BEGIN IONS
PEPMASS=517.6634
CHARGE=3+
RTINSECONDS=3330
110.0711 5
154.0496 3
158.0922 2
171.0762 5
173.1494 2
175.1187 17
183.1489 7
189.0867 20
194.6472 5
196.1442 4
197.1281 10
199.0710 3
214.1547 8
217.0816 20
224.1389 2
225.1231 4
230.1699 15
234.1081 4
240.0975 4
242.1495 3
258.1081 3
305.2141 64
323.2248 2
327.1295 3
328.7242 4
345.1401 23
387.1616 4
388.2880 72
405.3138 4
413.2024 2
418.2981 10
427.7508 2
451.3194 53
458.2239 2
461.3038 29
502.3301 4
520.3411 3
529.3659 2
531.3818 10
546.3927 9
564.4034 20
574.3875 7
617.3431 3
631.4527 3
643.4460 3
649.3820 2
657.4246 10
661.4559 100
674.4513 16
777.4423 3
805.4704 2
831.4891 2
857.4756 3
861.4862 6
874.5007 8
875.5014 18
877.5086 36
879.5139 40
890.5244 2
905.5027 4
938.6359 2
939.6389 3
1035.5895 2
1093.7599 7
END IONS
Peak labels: 451.3194 [y(1)] | 564.4034 [y(2)] | 661.4559 [y(3)] | 1093.7599 [y(4)] | 217.0816 [b(2)] | 345.1401 [b(3)] | 458.2239 [b(4)] | 890.5244 [b(5)] | 546.3927 [y(2)-H2O] | 643.4460 [y(3)-H2O] | 199.0710 [b(2)-H2O] | 327.1295 [b(3)-H2O] | 189.0867 [a(2)] | 674.4513 [int QLK[TMTpro]] | 305.2141 [intact tag]
Shortlist:
1. SEQLK[TMTpro]PLK[TMTpro] (confidence 99%)
Calculated mass: 1549.9689 Da
Error: -0.3 ppm
Share of listed intensity explained: 46%
Bonds covered: 6 of 7
Source protein: Ephrin type-A receptor 2 (Epha2, Q03145)
Precursor neutral mass: 1549.968 Da

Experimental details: The sample was obtained from Mus musculus. The digesting enzyme was trypsin. The data come from Orbitrap Fusion Lumos.